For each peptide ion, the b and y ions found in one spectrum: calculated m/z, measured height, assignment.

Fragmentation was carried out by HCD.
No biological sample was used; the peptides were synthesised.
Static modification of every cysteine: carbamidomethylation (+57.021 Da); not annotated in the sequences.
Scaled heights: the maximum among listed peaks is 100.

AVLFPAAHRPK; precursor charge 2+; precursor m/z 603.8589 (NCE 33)
147.113	16	y(1)+
171.113	30	b(2)+
244.166	5	y(2)+
284.197	32	b(3)+
304.685	1	y(5)++
340.204	2	y(6)++
388.730	37	y(7)++
400.267	3	y(3)+
431.265	1	b(4)+
462.264	12	y(8)++
518.806	2	y(9)++
537.326	7	y(4)+
608.363	8	y(5)+
679.400	10	y(6)+
776.453	100	y(7)+
923.521	16	y(8)+
963.552	2	b(9)+
1036.605	10	y(9)+

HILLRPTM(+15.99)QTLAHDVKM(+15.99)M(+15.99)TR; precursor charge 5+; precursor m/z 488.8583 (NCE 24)
251.150	54	b(2)+
317.213	9	b(5)++
349.670	10	y(5)++
350.500	40	y(8)+++
374.179	15	y(9)+++
399.204	61	y(6)++
403.225	36	b(10)+++
411.874	11	y(10)+++
423.202	9	y(3)+
456.717	29	y(7)++
510.285	13	b(13)+++
525.247	77	y(8)++
548.628	70	b(14)+++
553.811	24	b(9)++
560.766	100	y(9)++
604.334	72	b(10)++
617.308	58	y(10)++
624.349	10	b(16)+++
655.322	18	y(16)+++
660.876	27	b(11)++
667.831	19	y(11)++
693.017	17	y(17)+++
696.395	12	b(12)++
731.861	14	y(12)++

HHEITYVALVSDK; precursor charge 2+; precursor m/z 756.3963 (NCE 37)
147.113	45	y(1)+
262.140	41	y(2)+
275.125	100	b(2)+
349.172	69	y(3)+
391.185	10	b(6)++
404.168	21	b(3)+
440.719	18	b(7)++
448.240	32	y(4)+
476.238	13	b(8)++
517.252	16	b(4)+
561.324	19	y(5)+
618.299	13	b(5)+
632.361	24	y(6)+
731.430	15	y(7)+
781.363	29	b(6)+
880.431	24	b(7)+
951.468	36	b(8)+
995.541	9	y(9)+
1064.552	13	b(9)+
1108.625	14	y(10)+
1237.667	18	y(11)+

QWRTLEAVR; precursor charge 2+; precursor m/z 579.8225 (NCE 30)
175.119	100	y(1)+
274.187	4	y(2)+
345.224	76	y(3)+
422.754	12	y(7)++
443.233	16	b(7)++
471.246	7	b(3)+
474.267	23	y(4)+
515.793	12	y(8)++
587.351	23	y(5)+
688.399	44	y(6)+
814.421	53	b(6)+
885.458	40	b(7)+
984.526	62	b(8)+

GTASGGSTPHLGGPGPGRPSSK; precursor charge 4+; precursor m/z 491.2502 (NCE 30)
147.113	16	y(1)+
159.076	53	b(2)+
230.114	5	b(3)+
317.146	5	b(4)+
364.706	16	y(7)++
416.227	6	y(13)+++
441.743	9	y(9)++
448.577	20	y(14)+++
470.254	7	y(10)++
498.765	17	y(11)++
511.271	10	y(16)+++
530.278	28	y(17)+++
549.285	91	y(18)+++
555.307	16	y(12)++
578.296	100	y(19)+++
601.975	15	y(20)+++
623.836	15	y(13)++
672.363	89	y(14)++
722.886	15	y(15)++
728.405	9	y(7)+
766.402	17	y(16)++
785.426	7	y(8)+
794.913	28	y(17)++
823.424	45	y(18)++
866.940	10	y(19)++
996.522	8	y(11)+

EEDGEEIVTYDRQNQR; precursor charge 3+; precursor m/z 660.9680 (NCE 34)
175.119	23	y(1)+
259.092	16	b(2)+
303.178	4	y(2)+
351.194	45	y(5)++
374.119	2	b(3)+
408.707	6	y(6)++
417.220	3	y(3)+
431.141	15	b(4)+
490.239	13	y(7)++
540.763	50	y(8)++
545.279	8	y(4)+
590.297	85	y(9)++
646.839	78	y(10)++
701.380	10	y(5)+
711.360	100	y(11)++
775.882	26	y(12)++
804.392	62	y(13)++
861.906	67	y(14)++
926.427	11	y(15)++
1080.518	3	y(8)+

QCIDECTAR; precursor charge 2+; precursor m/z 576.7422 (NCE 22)
175.119	7	y(1)+
246.156	11	y(2)+
289.096	20	b(2)+
347.204	15	y(3)+
376.156	1	y(6)++
402.181	6	b(3)+
432.698	17	y(7)++
507.234	44	y(4)+
512.713	6	y(8)++
517.208	2	b(4)+
636.277	32	y(5)+
646.250	3	b(5)+
751.304	100	y(6)+
864.388	49	y(7)+
907.328	1	b(7)+
1024.419	4	y(8)+

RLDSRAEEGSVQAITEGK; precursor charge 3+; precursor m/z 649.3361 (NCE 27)
147.113	23	y(1)+
204.134	62	y(2)+
333.177	13	y(3)+
385.219	57	b(3)+
414.720	9	b(7)++
434.225	31	y(4)+
479.241	16	b(8)++
547.309	10	y(5)+
600.802	17	b(11)++
664.831	32	b(12)++
700.350	58	b(13)++
756.892	75	b(14)++
781.394	96	y(15)++
807.416	49	b(15)++
871.937	100	b(16)++
895.450	10	y(17)++
900.448	39	b(17)++
989.526	9	y(10)+

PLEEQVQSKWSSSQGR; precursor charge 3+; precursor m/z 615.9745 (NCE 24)
175.119	1	y(1)+
211.144	29	b(2)+
232.140	2	y(2)+
340.187	11	b(3)+
360.199	1	y(3)+
404.191	6	y(7)++
447.231	4	y(4)+
468.238	4	y(8)++
469.229	7	b(4)+
511.754	9	y(9)++
520.275	2	b(9)++
534.263	12	y(5)+
575.784	7	y(10)++
597.288	9	b(5)+
613.314	11	b(10)++
621.295	32	y(6)+
625.318	10	y(11)++
656.830	4	b(11)++
689.347	11	y(12)++
696.356	8	b(6)+
700.346	1	b(12)++
753.868	25	y(13)++
807.374	30	y(7)+
807.892	1	b(14)++
818.390	100	y(14)++
824.415	7	b(7)+
874.932	36	y(15)++
911.447	4	b(8)+
935.469	2	y(8)+
1022.501	4	y(9)+
1039.542	4	b(9)+
1150.560	2	y(10)+
1249.628	1	y(11)+

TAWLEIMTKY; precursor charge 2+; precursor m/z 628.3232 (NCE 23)
173.092	36	b(2)+
182.081	30	y(1)+
310.176	17	y(2)+
359.171	39	b(3)+
411.224	14	y(3)+
472.255	17	b(4)+
537.786	21	b(9)++
542.281	100	y(8)++
577.799	2	y(9)++
601.298	17	b(5)+
655.348	20	y(5)+
714.382	23	b(6)+
784.391	49	y(6)+
845.423	14	b(7)+
897.475	49	y(7)+
946.470	22	b(8)+
1074.565	16	b(9)+
1083.554	60	y(8)+
1154.591	3	y(9)+